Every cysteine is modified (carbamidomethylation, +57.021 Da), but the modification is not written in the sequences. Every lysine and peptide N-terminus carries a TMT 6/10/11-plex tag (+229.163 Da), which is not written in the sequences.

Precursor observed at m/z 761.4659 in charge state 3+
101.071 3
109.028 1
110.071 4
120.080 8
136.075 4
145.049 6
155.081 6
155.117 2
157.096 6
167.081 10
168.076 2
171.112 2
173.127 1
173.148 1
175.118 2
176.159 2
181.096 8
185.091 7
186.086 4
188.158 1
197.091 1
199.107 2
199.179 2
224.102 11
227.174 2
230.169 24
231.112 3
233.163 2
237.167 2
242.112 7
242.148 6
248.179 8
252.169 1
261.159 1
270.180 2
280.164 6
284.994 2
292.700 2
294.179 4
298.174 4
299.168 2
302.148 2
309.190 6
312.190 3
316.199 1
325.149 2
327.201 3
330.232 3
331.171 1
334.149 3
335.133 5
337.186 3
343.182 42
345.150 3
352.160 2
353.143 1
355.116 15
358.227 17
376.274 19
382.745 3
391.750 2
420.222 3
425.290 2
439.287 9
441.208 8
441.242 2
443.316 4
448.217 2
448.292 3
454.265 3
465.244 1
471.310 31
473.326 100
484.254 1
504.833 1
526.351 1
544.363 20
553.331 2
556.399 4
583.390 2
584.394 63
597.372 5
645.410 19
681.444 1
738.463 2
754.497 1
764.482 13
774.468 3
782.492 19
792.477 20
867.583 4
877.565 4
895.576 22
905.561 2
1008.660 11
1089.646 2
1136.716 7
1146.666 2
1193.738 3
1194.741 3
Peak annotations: 101.071 imm. Q; 120.080 imm. F; 155.081 int. GP; 157.096 int. PS-CO; 167.081 int. PS-H2O; 171.112 int. PT-CO; 181.096 int. PT-H2O; 185.091 int. PS; 186.086 int. QG; 199.107 int. PT; 199.179 int. LL-CO; 224.102 int. GPS-H2O; 227.174 int. LL; 230.169 whole tag; 233.163 int. IF-CO; 237.167 y2^2+; 242.112 int. GPS; 242.148 int. LQ; 261.159 int. IF; 280.164 int. PSI-H2O; 294.179 int. LPT-H2O; 298.174 int. PSI; 299.168 int. LQG; 312.190 int. LPT; 330.232 a1; 358.227 b1; 376.274 y1; 443.316 a2; 471.310 b2; 473.326 y2; 526.351 y3-H2O; 544.363 y3; 553.331 int. PTLLQ; 556.399 a3; 584.394 b3; 645.410 y4; 681.444 b4; 754.497 a5; 764.482 b5-H2O; 774.468 y5-H2O; 782.492 b5; 792.477 y5; 867.583 a6; 877.565 b6-H2O; 895.576 b6; 905.561 y6; 1008.660 b7; 1089.646 y8; 1136.716 b8; 1146.666 y9; 1193.738 b9; 1194.741 b9 iso1
Best candidate: QLLPTLLQGPSIFTAPK
Probability: 99%
Formula: C102[13C]8H182N22[15N]2O27 | Mass error: -2.5 ppm | Share of listed intensity explained: 74% | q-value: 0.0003 | Neutral mass: 2281.376 Da | Residues the ladder does not order: P10-S11

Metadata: The origin of the sample is Mus musculus. Conditions of this sample: material: CD4+ T cell blasts; extract: streptavidin affinity purification; mixed: p110δ-AviTag vs control pull-down, unstimulated vs TCR-stimulated. Proteins were cut into peptides with trypsin. Instrument = Q Exactive Plus; fragmentation = HCD.